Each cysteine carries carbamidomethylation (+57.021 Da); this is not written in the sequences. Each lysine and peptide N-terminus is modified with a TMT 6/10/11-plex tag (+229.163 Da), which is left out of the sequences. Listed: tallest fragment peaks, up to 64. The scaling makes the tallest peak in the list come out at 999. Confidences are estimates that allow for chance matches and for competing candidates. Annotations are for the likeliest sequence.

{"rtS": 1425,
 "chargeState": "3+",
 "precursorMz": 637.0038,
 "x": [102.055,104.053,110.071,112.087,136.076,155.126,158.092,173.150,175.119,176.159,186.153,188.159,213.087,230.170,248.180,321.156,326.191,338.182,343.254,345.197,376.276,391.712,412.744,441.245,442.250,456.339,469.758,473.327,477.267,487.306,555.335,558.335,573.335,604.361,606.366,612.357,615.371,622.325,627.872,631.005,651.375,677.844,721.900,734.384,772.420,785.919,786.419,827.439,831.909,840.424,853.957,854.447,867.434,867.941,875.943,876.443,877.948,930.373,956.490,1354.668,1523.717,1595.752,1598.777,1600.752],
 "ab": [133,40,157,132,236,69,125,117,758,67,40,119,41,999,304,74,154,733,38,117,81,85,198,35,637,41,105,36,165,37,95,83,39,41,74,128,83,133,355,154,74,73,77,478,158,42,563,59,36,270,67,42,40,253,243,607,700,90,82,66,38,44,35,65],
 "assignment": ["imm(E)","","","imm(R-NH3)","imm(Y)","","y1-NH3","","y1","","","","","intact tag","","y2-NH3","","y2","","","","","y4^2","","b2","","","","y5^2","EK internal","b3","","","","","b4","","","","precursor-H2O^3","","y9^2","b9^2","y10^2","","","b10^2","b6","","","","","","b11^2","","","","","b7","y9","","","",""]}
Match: PDLGTNEEKEYR (99%)
Mods: only the fixed ones | Calculated mass: 1907.9995 Da | Precursor error: -5.2 ppm | Intensity explained: 56% | Cleavages seen: 9 of 11 | Measured neutral mass: 1907.990 Da | Cleavage: one end was not made by the enzyme

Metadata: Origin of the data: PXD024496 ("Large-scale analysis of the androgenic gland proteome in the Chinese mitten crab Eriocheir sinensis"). Sampled organism(s): Eriocheir sinensis. Androgenic glands ground in liquid nitrogen, sonicated in lysis buffer, proteins digested; peptides likely fractionated and analysed by LC-MS/MS on a Q Exactive HF. Recorded for this sample: material: androgenic gland. The proteins had been digested by trypsin. Acquired on Q Exactive HF with HCD.